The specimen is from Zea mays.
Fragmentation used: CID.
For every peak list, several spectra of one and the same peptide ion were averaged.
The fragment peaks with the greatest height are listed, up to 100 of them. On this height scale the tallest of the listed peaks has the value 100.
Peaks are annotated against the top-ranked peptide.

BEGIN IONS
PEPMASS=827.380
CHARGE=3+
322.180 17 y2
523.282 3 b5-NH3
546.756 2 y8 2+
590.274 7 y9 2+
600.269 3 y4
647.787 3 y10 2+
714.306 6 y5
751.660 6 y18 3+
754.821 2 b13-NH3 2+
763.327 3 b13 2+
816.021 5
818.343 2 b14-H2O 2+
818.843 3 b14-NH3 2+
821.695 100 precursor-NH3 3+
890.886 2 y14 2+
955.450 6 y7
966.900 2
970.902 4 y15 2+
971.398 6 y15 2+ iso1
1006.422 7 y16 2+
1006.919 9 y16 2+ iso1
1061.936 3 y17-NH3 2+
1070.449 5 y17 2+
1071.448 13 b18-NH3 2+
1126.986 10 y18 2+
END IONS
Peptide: QVLQAC[Carbamidomethyl]QDKDDSHQLNYDFR (prob. 0.99)
Modifications: carbamidomethylation on C6; Elemental formula: C104H158N32O37S; Calculated mass: 2479.1186 Da; Bond coverage: 12 of 19; Residues whose order the peaks leave open: Q1-V2, Q7-D10, Q14-L15, Y17-D18, F19-R20